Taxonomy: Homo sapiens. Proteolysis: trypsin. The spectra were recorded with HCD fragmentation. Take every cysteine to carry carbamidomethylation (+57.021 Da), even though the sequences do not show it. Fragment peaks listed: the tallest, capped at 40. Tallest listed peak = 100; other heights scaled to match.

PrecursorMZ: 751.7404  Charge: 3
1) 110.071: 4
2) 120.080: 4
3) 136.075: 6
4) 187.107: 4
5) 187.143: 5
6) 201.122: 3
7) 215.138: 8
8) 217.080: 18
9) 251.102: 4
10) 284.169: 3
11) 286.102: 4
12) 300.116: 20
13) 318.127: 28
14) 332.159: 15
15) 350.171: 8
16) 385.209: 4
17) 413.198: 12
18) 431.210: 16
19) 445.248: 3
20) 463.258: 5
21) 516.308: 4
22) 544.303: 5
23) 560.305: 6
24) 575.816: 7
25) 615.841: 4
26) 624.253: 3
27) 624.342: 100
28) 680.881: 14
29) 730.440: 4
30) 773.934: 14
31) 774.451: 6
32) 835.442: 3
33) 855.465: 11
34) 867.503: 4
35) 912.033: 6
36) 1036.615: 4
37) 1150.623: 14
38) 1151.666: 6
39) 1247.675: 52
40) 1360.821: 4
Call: TDTLLYSVLPPSVANELRHK
Confidence: probable, 90%
Monoisotopic mass: 2252.2165 Da; Mass error: -7.6 ppm; Protein match: Guanylate cyclase soluble subunit beta-1 (GUCY1B1, Q02153); Residues: 390-409; Precursor neutral mass: 2252.199 Da; Residues the ladder does not order: T1-D2, S7-V8, P11-R18, H19-K20
Peak annotations: 284.17 -> y2; 1150.62 -> y10; 575.82 -> y10²⁺; 1247.68 -> y11; 624.34 -> y11²⁺; 680.88 -> y12²⁺; 773.93 -> y14²⁺; 855.47 -> y15²⁺; 217.08 -> b2; 318.13 -> b3; 431.21 -> b4; 300.12 -> b3-H2O; 413.20 -> b4-H2O; 187.11 -> int(SV); 187.14 -> int(TL-CO); 215.14 -> int(TL); 251.10 -> int(YS); 332.16 -> int(YSV-H2O); 350.17 -> int(YSV); 110.07 -> immonium H; 136.08 -> immonium Y